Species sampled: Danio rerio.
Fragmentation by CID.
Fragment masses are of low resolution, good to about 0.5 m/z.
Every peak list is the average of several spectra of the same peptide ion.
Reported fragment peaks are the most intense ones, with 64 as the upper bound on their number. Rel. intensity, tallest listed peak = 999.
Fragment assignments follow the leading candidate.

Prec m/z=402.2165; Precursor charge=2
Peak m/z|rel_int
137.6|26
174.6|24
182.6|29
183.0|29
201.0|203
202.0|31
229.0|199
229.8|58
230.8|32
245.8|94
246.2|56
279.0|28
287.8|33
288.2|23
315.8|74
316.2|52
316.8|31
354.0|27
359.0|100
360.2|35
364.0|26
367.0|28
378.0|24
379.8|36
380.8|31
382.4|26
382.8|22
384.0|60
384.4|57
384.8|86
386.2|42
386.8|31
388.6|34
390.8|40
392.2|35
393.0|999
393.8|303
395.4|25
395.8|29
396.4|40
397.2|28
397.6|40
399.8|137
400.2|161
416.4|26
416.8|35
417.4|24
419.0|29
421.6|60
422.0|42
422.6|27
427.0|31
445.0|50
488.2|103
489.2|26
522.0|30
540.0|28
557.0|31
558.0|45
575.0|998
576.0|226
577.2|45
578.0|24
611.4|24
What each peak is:
  201.0 a2
  229.0 b2
  245.8 y2
  359.0 y3
  393.0 precursor-H2O++
  427.0 b4-H2O
  445.0 b4
  488.2 y4
  489.2 y4 iso1
  575.0 y5
  576.0 y5 iso1
Assignment: DLSEIAR, probability 80%